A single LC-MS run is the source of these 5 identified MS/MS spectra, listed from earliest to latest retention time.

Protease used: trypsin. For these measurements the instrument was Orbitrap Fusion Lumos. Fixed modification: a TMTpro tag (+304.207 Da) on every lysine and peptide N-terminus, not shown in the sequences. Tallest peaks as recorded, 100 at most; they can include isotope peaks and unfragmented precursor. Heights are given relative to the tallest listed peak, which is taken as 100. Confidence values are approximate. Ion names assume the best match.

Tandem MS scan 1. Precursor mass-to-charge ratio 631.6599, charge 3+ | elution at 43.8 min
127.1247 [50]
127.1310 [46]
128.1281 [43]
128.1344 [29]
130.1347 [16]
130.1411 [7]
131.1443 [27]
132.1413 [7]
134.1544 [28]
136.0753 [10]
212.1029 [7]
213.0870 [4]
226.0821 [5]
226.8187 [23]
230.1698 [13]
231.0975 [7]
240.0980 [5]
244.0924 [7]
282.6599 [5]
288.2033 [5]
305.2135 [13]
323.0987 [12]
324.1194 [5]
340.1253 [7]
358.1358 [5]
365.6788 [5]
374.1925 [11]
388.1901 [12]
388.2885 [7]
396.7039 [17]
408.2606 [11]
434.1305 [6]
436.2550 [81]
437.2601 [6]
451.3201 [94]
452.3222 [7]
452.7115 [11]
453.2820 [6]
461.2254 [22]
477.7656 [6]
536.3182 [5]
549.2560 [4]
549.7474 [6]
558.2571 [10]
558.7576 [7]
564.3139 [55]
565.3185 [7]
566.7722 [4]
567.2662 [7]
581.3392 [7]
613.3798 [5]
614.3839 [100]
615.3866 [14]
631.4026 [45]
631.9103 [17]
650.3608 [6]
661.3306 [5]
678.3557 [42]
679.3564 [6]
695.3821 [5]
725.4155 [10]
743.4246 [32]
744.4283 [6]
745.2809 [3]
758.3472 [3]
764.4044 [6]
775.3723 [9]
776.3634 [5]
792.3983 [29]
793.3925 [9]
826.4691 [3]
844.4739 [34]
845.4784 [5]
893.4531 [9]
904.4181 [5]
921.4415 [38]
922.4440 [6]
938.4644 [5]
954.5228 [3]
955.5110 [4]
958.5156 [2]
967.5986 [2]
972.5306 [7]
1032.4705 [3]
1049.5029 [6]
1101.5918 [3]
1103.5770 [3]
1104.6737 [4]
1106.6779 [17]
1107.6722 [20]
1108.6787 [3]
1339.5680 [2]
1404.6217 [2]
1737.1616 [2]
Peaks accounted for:
y1	451.3201
y2	614.3839
y3	743.4246
y4	844.4739
y5	972.5306
b1	436.2550
b2	564.3139
b3	678.3557
b4	792.3983
b5	921.4415
b6	1049.5029
y3-H2O	725.4155
y4-H2O	826.4691
y5-H2O	954.5228
y5-NH3	955.5110
y5-H2O(2+)	477.7656
b3-NH3	661.3306
b4-NH3	775.3723
b5-NH3	904.4181
b6-NH3	1032.4705
a1	408.2606
a2	536.3182
a3	650.3608
a4	764.4044
a5	893.4531
internal TE-H2O	213.0870
internal NE-H2O	226.0821
internal TE	231.0975
internal NE	244.0924
internal NNE-H2O	340.1253
internal NNE	358.1358
imm. Y	136.0753
tag ion	305.2135
reporter ion	127.1247
reporter ion	127.1310
reporter ion	128.1281
reporter ion	128.1344
reporter ion	130.1347
reporter ion	130.1411
reporter ion	131.1443
reporter ion	132.1413
reporter ion	134.1544
b1+i	437.2601
y1+i	452.3222
b2+i	565.3185
y2+i	615.3866
b3+i	679.3564
y3+i	744.4283
y4+i	845.4784
b5+i	922.4440
Matches:
1. MQNNEQTEYK (0.99)
PTMs: only the fixed ones
Molecular formula: C68[13C]14H131N17[15N]4O27S
Theoretical neutral mass: 1891.9595 Da
Error: -0.9 ppm
Backbone bonds with an ion: 9 of 9
Residues the ladder does not order: none

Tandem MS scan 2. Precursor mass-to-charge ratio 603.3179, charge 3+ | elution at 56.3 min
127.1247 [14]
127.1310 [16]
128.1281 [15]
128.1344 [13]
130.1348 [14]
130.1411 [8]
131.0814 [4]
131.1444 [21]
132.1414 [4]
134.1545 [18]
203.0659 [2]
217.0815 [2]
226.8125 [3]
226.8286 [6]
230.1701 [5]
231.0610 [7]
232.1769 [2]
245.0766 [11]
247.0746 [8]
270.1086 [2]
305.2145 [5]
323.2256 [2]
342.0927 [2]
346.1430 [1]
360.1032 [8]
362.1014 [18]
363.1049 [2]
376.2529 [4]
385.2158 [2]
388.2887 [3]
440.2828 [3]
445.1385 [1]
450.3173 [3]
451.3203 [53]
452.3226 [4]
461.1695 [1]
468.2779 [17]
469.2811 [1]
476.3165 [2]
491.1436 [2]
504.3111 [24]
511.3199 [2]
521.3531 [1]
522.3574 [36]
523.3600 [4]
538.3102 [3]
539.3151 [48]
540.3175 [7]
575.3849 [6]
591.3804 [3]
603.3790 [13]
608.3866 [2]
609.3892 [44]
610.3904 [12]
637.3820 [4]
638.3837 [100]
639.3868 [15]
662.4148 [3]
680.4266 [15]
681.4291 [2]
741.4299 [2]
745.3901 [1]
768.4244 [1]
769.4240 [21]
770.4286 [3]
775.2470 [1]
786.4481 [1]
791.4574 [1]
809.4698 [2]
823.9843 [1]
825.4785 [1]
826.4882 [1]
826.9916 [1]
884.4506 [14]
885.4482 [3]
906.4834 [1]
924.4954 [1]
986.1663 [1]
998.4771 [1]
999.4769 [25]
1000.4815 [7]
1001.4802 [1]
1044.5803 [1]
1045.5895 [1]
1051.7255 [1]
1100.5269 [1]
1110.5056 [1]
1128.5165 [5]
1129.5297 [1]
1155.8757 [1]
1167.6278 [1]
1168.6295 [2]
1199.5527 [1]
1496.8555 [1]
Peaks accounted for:
y1	451.3203
y2	522.3574
y3	609.3892
y4	680.4266
y5	809.4698
y6	924.4954
b1	468.2779
b2	539.3151
b3	638.3837
b4	769.4240
b5	884.4506
b6	999.4769
b7	1128.5165
b8	1199.5527
y3-H2O	591.3804
y4-H2O	662.4148
y5-H2O	791.4574
y6-H2O	906.4834
b7-H2O	1110.5056
a1	440.2828
a2	511.3199
a4	741.4299
a7	1100.5269
internal DD-CO	203.0659
internal DE-CO	217.0815
internal DD	231.0610
internal DE	245.0766
internal MD	247.0746
internal DDE-H2O	342.0927
internal VMD	346.1430
internal DDE	360.1032
internal MDD	362.1014
internal VMDD	461.1695
internal MDDE	491.1436
tag ion	305.2145
reporter ion	127.1247
reporter ion	127.1310
reporter ion	128.1281
reporter ion	128.1344
reporter ion	130.1348
reporter ion	130.1411
reporter ion	131.1444
reporter ion	132.1414
reporter ion	134.1545
internal MDD+i	363.1049
y1+i	452.3226
b1+i	469.2811
y2+i	523.3600
b2+i	540.3175
y3+i	610.3904
b3+i	639.3868
y4+i	681.4291
b4+i	770.4286
b5+i	885.4482
b6+i	1000.4815
b6+2i	1001.4802
b7+i	1129.5297
Matches:
1. YAVMDDEASAK (0.99)
PTMs: only the fixed ones
Molecular formula: C66[13C]14H128N14[15N]4O26S
Theoretical neutral mass: 1806.9319 Da
Error: -0.0 ppm
Backbone bonds with an ion: 10 of 10
Residues the ladder does not order: none

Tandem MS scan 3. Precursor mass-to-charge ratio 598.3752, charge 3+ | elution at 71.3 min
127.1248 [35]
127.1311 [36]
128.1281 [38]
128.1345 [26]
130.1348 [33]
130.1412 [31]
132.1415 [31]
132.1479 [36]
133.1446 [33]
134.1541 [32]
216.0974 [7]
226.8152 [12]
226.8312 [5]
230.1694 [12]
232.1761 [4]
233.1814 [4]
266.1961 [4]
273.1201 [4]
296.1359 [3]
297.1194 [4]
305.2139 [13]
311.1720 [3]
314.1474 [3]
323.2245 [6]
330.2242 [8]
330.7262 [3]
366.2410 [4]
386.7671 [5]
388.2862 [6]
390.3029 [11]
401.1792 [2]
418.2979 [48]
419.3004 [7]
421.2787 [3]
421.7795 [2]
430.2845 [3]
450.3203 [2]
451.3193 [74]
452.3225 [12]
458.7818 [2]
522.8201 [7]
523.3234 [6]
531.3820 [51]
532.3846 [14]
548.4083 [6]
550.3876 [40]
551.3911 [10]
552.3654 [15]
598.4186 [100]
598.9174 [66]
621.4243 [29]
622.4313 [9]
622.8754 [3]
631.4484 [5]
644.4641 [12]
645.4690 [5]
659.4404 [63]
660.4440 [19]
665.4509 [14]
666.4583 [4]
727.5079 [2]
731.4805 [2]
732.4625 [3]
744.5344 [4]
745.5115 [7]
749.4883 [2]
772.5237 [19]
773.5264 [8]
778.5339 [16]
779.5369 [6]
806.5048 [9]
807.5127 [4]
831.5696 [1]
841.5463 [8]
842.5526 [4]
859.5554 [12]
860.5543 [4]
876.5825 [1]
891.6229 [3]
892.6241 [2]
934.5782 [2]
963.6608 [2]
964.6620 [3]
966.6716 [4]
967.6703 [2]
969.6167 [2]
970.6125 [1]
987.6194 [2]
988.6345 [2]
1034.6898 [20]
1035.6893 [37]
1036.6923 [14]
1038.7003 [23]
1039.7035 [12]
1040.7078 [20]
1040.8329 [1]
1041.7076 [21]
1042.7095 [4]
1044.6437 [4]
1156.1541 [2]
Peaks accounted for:
y1	451.3193
y2	550.3876
y3	621.4243
y4	749.4883
y5	806.5048
b1	418.2979
b2	531.3820
b3	659.4404
b4	772.5237
b5	859.5554
b6	987.6194
b7	1044.6437
y4-NH3	732.4625
b5-H2O	841.5463
a1	390.3029
a3	631.4484
a4	744.5344
internal SQ	216.0974
internal SQG	273.1201
internal QGQ	314.1474
internal SQGQ	401.1792
tag ion	305.2139
reporter ion	127.1248
reporter ion	127.1311
reporter ion	128.1281
reporter ion	128.1345
reporter ion	130.1348
reporter ion	130.1412
reporter ion	132.1415
reporter ion	132.1479
reporter ion	133.1446
reporter ion	134.1541
b1+i	419.3004
y1+i	452.3225
b2+i	532.3846
y2+i	551.3911
y3+i	622.4313
b3+i	660.4440
b4+i	773.5264
y5+i	807.5127
b5-H2O+i	842.5526
b5+i	860.5543
Matches:
1. LLQLSQGQAVK (0.99)
PTMs: only the fixed ones
Molecular formula: C68[13C]14H143N17[15N]4O22
Theoretical neutral mass: 1792.1068 Da
Error: -1.7 ppm
Backbone bonds with an ion: 10 of 10
Residues the ladder does not order: none

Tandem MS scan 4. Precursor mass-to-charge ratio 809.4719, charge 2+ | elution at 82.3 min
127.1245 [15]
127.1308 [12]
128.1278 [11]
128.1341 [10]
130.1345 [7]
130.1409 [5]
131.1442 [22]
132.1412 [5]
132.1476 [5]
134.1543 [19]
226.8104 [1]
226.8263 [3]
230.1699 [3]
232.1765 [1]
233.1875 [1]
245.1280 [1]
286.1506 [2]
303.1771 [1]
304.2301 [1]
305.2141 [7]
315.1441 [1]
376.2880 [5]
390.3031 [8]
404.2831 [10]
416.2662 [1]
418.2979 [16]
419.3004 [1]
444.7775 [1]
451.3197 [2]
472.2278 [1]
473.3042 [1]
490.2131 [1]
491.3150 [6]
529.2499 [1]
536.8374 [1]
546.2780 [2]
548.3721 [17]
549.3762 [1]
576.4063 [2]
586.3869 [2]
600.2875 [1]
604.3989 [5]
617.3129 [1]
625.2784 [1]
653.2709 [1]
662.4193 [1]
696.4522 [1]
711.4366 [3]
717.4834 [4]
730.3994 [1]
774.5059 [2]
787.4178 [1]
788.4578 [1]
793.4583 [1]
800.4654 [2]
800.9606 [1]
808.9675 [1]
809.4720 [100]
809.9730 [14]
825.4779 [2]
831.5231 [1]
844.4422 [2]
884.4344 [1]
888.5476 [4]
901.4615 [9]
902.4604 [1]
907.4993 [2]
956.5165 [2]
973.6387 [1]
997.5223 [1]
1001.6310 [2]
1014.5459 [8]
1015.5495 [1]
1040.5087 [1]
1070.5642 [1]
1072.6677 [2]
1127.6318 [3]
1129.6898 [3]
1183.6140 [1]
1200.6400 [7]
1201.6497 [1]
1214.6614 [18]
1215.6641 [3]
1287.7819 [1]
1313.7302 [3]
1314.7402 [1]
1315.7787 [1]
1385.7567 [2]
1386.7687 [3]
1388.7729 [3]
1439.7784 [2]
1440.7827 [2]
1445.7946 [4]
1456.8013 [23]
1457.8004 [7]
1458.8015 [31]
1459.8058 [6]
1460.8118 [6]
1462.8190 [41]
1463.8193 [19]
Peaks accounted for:
y2	303.1771
y4	546.2780
y5	617.3129
y6	730.3994
y7	787.4178
y8	844.4422
y9	901.4615
y10	1014.5459
y11	1127.6318
y12	1214.6614
b1	404.2831
b2	491.3150
b3	604.3989
b4	717.4834
b5	774.5059
b6	831.5231
b7	888.5476
b8	1001.6310
b9	1072.6677
b10	1129.6898
b11	1315.7787
y2-NH3	286.1506
y3-NH3	472.2278
y4-NH3	529.2499
y5-NH3	600.2875
y9-NH3	884.4344
y10-NH3	997.5223
b2-H2O	473.3042
b3-H2O	586.3869
a1	376.2880
a3	576.4063
a8	973.6387
a11	1287.7819
precursor-H2O(2+)	800.4654
precursor(2+)	809.4720
internal AGW	315.1441
tag ion	305.2141
reporter ion	127.1245
reporter ion	127.1308
reporter ion	128.1278
reporter ion	128.1341
reporter ion	130.1345
reporter ion	130.1409
reporter ion	131.1442
reporter ion	132.1412
reporter ion	132.1476
reporter ion	134.1543
precursor-H2O(2+)+i	800.9606
precursor(2+)+i	809.9730
y9+i	902.4604
y10+i	1015.5495
y12+i	1215.6641
Matches:
1. VSILGGGLAGWQR (0.99)
PTMs: only the fixed ones
Molecular formula: C67[13C]7H121N19[15N]2O19
Theoretical neutral mass: 1616.9323 Da
Error: -1.9 ppm
Backbone bonds with an ion: 11 of 12
Residues the ladder does not order: Q12-R13

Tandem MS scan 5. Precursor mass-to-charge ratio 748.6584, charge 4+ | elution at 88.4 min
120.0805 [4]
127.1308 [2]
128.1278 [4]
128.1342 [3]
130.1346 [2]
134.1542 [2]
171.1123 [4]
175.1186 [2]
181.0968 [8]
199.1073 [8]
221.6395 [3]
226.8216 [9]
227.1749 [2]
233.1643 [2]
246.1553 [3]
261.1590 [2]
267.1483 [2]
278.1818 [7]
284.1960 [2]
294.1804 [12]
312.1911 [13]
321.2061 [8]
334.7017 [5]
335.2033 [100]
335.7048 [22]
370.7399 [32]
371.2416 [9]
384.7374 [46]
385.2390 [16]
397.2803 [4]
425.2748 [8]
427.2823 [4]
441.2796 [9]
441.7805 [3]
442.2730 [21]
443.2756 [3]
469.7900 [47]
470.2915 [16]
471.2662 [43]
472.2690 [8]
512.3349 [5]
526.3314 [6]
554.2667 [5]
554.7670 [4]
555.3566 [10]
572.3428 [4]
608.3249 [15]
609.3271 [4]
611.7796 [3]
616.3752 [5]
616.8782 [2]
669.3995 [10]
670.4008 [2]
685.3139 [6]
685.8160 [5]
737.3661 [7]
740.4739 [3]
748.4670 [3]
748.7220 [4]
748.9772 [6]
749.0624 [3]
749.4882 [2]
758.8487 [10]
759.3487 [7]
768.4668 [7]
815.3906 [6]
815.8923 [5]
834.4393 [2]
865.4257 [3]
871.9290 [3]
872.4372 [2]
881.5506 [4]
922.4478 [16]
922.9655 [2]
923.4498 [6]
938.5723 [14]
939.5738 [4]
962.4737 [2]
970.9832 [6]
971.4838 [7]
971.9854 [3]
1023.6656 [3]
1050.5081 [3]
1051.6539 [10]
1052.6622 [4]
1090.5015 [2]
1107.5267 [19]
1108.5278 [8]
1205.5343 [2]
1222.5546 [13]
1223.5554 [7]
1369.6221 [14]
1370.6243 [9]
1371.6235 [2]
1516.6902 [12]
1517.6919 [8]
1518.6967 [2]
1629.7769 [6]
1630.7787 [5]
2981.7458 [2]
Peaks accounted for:
y1	175.1186
y2	246.1553
y4	471.2662
y5	608.3249
y6	737.3661
y7	865.4257
y8	922.4478
y9	1050.5081
y10	1107.5267
y10(2+)	554.2667
y11	1222.5546
y11(2+)	611.7796
y12	1369.6221
y12(2+)	685.3139
y13	1516.6902
y13(2+)	758.8487
y14	1629.7769
y14(2+)	815.3906
y15(2+)	871.9290
y17(2+)	970.9832
b1	442.2730
b1(2+)	221.6395
b2	555.3566
b2(2+)	278.1818
b3	669.3995
b3(2+)	335.2033
b4	768.4668
b4(2+)	384.7374
b5	881.5506
b5(2+)	441.2796
b6	938.5723
b6(2+)	469.7900
b7	1051.6539
b7(2+)	526.3314
y10-NH3	1090.5015
y11-NH3	1205.5343
y17-NH3(2+)	962.4737
b9-H2O(2+)	616.3752
a4	740.4739
a7	1023.6656
internal LG	171.1123
internal PT-H2O	181.0968
internal PT	199.1073
internal IL	227.1749
internal LF-CO	233.1643
internal LF	261.1590
internal LGL	284.1960
internal LPT-H2O	294.1804
internal LPT	312.1911
internal LPTI	425.2748
internal PTILF	572.3428
imm. F	120.0805
reporter ion	127.1308
reporter ion	128.1278
reporter ion	128.1342
reporter ion	130.1346
reporter ion	134.1542
b3(2+)+i	335.7048
b4(2+)+i	385.2390
b5(2+)+i	441.7805
b1+i	443.2756
b6(2+)+i	470.2915
y4+i	472.2690
y10(2+)+i	554.7670
y5+i	609.3271
b9-H2O(2+)+i	616.8782
b3+i	670.4008
y12(2+)+i	685.8160
y13(2+)+i	759.3487
y14(2+)+i	815.8923
y15(2+)+i	872.4372
y8+i	923.4498
b6+i	939.5738
y17(2+)+i	971.4838
y17(2+)+2i	971.9854
b7+i	1052.6622
y10+i	1108.5278
y11+i	1223.5554
y12+i	1370.6243
y12+2i	1371.6235
y13+i	1517.6919
y13+2i	1518.6967
y14+i	1630.7787
Matches:
1. HLNVLGLPTILFFDGQGQEHPQAR (0.99)
PTMs: only the fixed ones
Molecular formula: C130[13C]7H212N36[15N]2O37
Theoretical neutral mass: 2990.6051 Da
Error: -0.2 ppm
Backbone bonds with an ion: 21 of 23
Residues the ladder does not order: P8-T9, P21-Q22